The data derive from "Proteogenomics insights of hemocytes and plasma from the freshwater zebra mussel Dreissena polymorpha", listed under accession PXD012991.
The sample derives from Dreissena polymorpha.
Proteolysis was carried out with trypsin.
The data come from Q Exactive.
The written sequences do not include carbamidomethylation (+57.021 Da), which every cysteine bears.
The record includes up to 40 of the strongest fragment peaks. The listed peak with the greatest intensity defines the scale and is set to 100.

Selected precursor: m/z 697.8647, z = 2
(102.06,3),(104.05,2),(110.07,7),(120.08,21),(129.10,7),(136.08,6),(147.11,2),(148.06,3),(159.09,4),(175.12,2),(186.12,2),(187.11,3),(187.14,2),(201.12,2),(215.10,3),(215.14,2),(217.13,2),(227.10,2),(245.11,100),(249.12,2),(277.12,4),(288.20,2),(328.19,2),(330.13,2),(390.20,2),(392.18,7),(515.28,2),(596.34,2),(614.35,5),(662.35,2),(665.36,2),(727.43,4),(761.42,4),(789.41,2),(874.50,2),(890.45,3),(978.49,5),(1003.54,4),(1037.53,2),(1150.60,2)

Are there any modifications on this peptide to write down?
No modification to report.

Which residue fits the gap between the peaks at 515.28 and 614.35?
Difference 99.07, in line with valine (V) (residue mass 99.07).

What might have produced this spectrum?
LTGKDVIFEFPE, confident

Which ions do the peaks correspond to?
102.06 = imm. E, 120.08 = imm. F, 148.06 = y1, 186.12 = int(GK), 187.11 = int(DV-CO), 187.14 = a2, 215.10 = int(DV), 215.14 = b2, 227.10 = y2-H2O, 245.11 = y2, 249.12 = int(FE-CO), 277.12 = int(FE), 328.19 = int(DVI), 390.20 = int(IFE), 392.18 = y3, 515.28 = b5, 596.34 = b6-H2O, 614.35 = b6, 727.43 = b7, 874.50 = b8, 1003.54 = b9, 1150.60 = b10